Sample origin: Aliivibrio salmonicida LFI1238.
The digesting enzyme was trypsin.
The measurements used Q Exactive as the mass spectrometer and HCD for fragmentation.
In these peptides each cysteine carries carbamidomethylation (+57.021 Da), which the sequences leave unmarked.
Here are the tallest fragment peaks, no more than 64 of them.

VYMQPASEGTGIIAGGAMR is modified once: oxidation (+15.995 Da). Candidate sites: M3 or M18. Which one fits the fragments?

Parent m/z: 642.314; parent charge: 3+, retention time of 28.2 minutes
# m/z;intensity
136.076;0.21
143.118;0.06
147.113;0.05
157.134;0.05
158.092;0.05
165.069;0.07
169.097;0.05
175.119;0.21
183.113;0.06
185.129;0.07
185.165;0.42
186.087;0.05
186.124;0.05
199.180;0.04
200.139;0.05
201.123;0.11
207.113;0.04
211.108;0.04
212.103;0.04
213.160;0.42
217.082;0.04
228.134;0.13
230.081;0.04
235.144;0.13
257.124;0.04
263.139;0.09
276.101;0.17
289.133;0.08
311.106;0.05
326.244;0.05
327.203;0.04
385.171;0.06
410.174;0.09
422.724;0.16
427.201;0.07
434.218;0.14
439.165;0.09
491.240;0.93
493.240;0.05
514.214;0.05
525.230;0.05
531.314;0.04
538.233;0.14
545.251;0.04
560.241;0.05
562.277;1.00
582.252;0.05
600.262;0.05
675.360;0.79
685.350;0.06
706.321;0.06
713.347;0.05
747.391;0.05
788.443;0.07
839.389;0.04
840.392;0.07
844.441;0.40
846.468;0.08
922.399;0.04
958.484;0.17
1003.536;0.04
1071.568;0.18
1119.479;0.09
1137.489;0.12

M3, not M18, is consistent with y5 at 491.240, y6 at 562.277 and y7 at 675.360. M3 carries the modification: VYM(+15.99)QPASEGTGIIAGGAMR.

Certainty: 99%
Peak labels:
y6	562.277
y5	491.240
y7	675.360
imm Y	136.076
y1	175.119
int(M(+15.99)Q)	276.101
y4	434.218
b4	538.233
a2	235.144
b11	1137.489
b11-18	1119.479
b3	410.174
b2	263.139
int(YM(+15.99)Q)	439.165
y2-17	289.133
y8	788.443
int(IA)	185.129
y15-18(2+)	685.350
int(PASE)	385.171
b6	706.321
int(AGG)	186.087
int(IA-28)	157.134
y1-17	158.092
int(YM(+15.99))	311.106
int(PA)	169.097
b8	922.399
y11	1003.536
int(AGGA)	257.124
y6-17	545.251
int(SE)	217.082
Looks chimeric with: IVINPSEAELAK, charge 2, m/z 642.36; its peaks: y1 147.113, b2 213.160, b3 326.244, y5 531.314, y7 747.391, y8 844.441, y9 958.484, y10 1071.568